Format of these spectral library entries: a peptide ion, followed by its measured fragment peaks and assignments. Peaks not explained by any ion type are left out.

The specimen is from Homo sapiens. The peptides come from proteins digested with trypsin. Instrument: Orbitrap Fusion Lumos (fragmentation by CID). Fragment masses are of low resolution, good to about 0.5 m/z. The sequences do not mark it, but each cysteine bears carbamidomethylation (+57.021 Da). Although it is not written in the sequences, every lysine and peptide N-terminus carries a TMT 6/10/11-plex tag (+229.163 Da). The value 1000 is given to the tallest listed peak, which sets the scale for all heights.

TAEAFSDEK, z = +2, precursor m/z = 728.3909
331.2,113 "b1"
374.3,44 "a2"
376.3,262 "y1"
402.3,97 "b2"
487.3,118 "y2-H2O"
503.4,69 "a3"
505.4,991 "y2"
506.3,44 "y2 isotope"
531.3,417 "b3"
574.4,43 "a4"
602.5,372 "b4"
620.4,99 "y3"
707.5,300 "y4"
708.4,58 "y4 isotope"
719.5,495 "prec-H2O^2+"
749.5,143 "b5"
854.5,386 "y5"
925.6,389 "y6"
933.5,56 "b7-H2O"
951.6,1000 "b7"
952.6,45 "b7 isotope"
1036.6,48 "y7-H2O"
1054.6,159 "y7"
1080.6,226 "b8"
1125.6,191 "y8"
ID confidence: 0.99

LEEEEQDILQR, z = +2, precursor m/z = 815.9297
286.3,51 "y2-NH3"
343.3,70 "b1"
472.4,106 "b2"
529.4,735 "y4"
601.4,105 "b3"
730.5,274 "b4"
772.5,187 "y6"
807.1,518 "prec-H2O^2+"
831.5,53 "a5"
859.5,188 "b5"
901.6,131 "y7"
987.6,79 "b6"
1030.6,136 "y8"
1084.6,52 "b7-H2O"
1102.6,1000 "b7"
1159.6,130 "y9"
1215.7,184 "b8"
1288.7,309 "y10"
1328.7,135 "b9"
1456.8,182 "b10"
ID confidence: 0.99

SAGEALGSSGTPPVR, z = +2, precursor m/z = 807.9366
317.3,91 "b1"
445.3,81 "b3"
451.3,322 "y4-NH3"
468.3,304 "y4"
546.4,135 "a4"
574.2,453 "b4"
626.3,89 "y6"
645.4,342 "b5"
758.4,326 "b6"
799.0,1000 "prec-H2O^2+"
815.5,142 "b7"
857.6,430 "y9"
902.6,127 "b8"
970.6,275 "y10"
1041.6,579 "y11"
1119.6,197 "a11"
1129.6,183 "b11-H2O"
1147.7,947 "b11"
1170.7,93 "y12"
1227.7,398 "y13"
1298.7,566 "y14"
1440.8,169 "b14"
ID confidence: 0.99